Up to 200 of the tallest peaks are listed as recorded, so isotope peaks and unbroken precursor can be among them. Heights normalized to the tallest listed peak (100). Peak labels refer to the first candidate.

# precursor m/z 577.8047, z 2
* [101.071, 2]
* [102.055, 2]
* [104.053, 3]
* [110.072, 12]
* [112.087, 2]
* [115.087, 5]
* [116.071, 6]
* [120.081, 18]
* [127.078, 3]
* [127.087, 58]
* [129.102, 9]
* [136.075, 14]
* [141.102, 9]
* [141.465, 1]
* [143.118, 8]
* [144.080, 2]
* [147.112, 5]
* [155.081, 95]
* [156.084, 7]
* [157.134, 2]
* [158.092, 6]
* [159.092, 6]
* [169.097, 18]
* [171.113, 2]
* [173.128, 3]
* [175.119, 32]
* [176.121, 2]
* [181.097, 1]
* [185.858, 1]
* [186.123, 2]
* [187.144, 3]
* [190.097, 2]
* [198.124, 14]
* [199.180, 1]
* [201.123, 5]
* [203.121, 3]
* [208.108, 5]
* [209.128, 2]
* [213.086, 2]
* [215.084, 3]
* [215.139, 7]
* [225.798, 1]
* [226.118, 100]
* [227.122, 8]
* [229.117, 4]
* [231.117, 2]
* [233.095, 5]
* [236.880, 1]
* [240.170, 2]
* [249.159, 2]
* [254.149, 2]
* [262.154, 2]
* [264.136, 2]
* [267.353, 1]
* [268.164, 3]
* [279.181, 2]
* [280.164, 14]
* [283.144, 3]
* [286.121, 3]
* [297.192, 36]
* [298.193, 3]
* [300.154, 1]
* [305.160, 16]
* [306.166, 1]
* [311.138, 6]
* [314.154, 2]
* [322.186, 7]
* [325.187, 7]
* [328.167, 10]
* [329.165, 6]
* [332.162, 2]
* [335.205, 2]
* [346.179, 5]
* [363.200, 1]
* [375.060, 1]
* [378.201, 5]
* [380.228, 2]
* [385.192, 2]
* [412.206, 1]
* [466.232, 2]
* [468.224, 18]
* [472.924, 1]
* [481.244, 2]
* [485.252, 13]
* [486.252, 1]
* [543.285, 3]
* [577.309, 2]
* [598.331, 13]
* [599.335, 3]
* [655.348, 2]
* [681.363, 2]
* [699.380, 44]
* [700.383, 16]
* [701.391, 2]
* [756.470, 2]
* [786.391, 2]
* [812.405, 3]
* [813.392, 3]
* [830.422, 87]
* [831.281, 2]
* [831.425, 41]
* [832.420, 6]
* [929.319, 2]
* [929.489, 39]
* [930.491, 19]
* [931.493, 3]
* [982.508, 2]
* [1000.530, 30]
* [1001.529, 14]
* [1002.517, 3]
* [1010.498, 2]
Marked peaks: 104.05: immonium M | 112.09: immonium R-NH3 | 120.08: immonium F | 127.09: a2 | 136.08: immonium Y | 141.10: internal-PA-CO | 143.12: internal-AV-CO | 155.08: b2 | 156.08: b2 13C | 158.09: y1-NH3 | 169.10: internal-PA | 171.11: internal-AV | 175.12: y1 | 176.12: y1 13C | 187.14: internal-TI-CO | 198.12: a3 | 203.12: internal-VM-CO | 208.11: b3-H2O | 215.08: internal-MT-H2O | 215.14: internal-TI | 226.12: b3 | 227.12: b3 13C | 231.12: internal-VM | 233.10: internal-MT | 268.16: internal-PAV | 283.14: internal-YF-CO | 297.19: a4 | 298.19: a4 13C | 305.16: y2-NH3 | 306.17: y2-NH3 13C | 311.14: internal-YF | 314.15: internal-VMT-H2O | 322.19: y2 | 325.19: b4 | 328.17: internal-MTI-H2O | 332.16: internal-VMT | 346.18: internal-MTI | 378.20: internal-TIY | 468.22: y3-NH3 | 485.25: y3 | 486.25: y3 13C | 598.33: y4 | 599.34: y4 13C | 681.36: y5-H2O | 699.38: y5 | 700.38: y5 13C | 701.39: y5 13C2 | 812.41: y6-H2O | 813.39: y6-NH3 | 830.42: y6 | 831.43: y6 13C | 929.49: y7 | 930.49: y7 13C | 931.49: y7 13C2 | 982.51: y8-H2O | 1000.53: y8 | 1001.53: y8 13C
Proposed peptide: GPAVMTIYFR (confidence 99%)
Error: -0.5 ppm; Matched intensity: 85%; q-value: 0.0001; Species: Neurospora crassa; Precursor neutral mass: 1153.595 Da; Order taken from the database: G1-P2

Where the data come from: The sample was obtained from Neurospora crassa. The sample: strain: FGSC 2489; genotype: wild type; medium: Vogel's salts, pre-grown on 2% sucrose; treatment: glucomannodextrins; dose: 2 mM; time: 2 minute. The protease used was trypsin. Acquisition instrument: Q Exactive.